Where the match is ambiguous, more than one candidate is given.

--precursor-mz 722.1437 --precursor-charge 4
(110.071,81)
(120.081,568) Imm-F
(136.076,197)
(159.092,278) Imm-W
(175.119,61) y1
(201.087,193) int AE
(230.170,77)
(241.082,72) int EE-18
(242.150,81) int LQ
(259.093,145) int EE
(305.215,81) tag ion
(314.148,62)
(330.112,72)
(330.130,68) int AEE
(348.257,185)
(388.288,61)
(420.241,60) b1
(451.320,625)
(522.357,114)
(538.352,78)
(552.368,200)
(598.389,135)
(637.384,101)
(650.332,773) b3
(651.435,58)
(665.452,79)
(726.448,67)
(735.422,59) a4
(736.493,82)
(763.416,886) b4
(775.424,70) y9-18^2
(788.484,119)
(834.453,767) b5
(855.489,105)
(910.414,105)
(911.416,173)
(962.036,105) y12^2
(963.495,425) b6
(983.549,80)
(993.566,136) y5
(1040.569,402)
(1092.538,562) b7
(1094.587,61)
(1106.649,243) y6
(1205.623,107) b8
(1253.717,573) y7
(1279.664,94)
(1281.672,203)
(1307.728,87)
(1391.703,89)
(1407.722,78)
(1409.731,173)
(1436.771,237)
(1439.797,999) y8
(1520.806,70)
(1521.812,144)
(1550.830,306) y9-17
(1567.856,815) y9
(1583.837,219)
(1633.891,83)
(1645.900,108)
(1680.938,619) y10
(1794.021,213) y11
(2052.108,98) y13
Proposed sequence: [TMTpro]-DTELAEELLQWFLQEEK[TMTpro]R
Probability correct: 0.99
Modifications: a TMTpro tag on the N-terminus and a TMTpro tag on K17 | Theoretical neutral mass: 2884.5468 Da | Intensity explained: 66% | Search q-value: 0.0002 | Protein match: Clathrin heavy chain 1 (Cltc, P11442) | Location: 1546-1563 | Species: Rattus norvegicus | Neutral mass: 2884.546 Da | Stretches of unproven order: T2-E3, Q14-K17

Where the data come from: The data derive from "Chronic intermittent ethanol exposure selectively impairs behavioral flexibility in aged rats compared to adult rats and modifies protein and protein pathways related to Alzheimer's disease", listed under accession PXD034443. The biological source of the sample is Rattus norvegicus. Recorded for this sample: material: hippocampus; time: aged (70 weeks old at start); tmt mix: ethanol gavage and water gavage rats; fraction: 17. For digestion, trypsin was used. The instrument used was Q Exactive HF.